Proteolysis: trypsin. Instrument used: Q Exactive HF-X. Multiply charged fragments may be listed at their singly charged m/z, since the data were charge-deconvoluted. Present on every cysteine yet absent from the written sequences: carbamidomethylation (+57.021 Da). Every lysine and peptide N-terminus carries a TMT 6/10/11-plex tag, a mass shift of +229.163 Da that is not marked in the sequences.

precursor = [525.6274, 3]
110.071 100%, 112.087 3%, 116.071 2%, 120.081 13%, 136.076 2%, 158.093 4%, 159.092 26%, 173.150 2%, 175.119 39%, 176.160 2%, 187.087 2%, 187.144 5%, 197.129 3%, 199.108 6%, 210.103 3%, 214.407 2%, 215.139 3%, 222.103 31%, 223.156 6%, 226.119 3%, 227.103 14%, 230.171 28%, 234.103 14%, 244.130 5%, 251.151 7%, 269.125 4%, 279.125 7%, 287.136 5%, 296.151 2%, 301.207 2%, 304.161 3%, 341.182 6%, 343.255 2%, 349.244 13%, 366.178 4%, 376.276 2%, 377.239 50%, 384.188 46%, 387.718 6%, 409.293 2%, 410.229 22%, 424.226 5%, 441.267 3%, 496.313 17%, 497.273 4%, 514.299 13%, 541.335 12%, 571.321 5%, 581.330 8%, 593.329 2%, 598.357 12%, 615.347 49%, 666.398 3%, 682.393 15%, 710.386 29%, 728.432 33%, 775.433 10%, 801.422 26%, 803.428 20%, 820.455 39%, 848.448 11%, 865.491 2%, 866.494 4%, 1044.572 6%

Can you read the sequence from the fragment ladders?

The precursor has m/z 525.6274 and charge 3+, which gives a neutral mass of 1573.860 Da.

The y ions, taken from the C-terminus, build up from water plus a proton (19.018):
y1 175.119: +156.101 = R
y2 304.161: +129.042 = E
y4 514.299: +210.138 = a gap consistent with L/I + P
y5 615.347: +101.048 = T
y6 728.432: +113.085 = L/I
y7 865.491: +137.059 = H
Final y -> MH+: 709.38 = a gap, left open

Here is the b series, read from the N-terminus and starting from a proton (1.007):
b1 377.239: +376.232 = F with the terminal +229.16
b3 710.386: +333.147 = a gap consistent with F + W

From these steps alone: F<gap 333.147>HLT<gap 210.138>ER. L is written for L/I.

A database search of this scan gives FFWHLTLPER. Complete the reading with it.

FW accounts for the 333.147 gap (calc. 333.148).
LP accounts for the 210.138 gap (calc. 210.137).
Whole peptide: calculated 1573.861 Da, measured 1573.860.

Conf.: near certain
Peak labels:
  110.071 imm(H)
  112.087 imm(R-NH3)
  120.081 imm(F)
  158.093 y1-NH3
  159.092 imm(W)
  175.119 y1
  187.144 int(LT-CO)
  197.129 int(LT-H2O)
  199.108 int(PE-CO)
  215.139 int(LT)
  223.156 int(HL-CO)
  227.103 int(PE)
  230.171 whole tag
  251.151 int(HL)
  287.136 y2-NH3
  304.161 y2
  349.244 a1
  377.239 b1
  384.188 y3-NH3
  424.226 b4 2+
  496.313 a2
  497.273 y4-NH3
  514.299 y4
  615.347 y5
  682.393 a3
  710.386 b3
  728.432 y6
  865.491 y7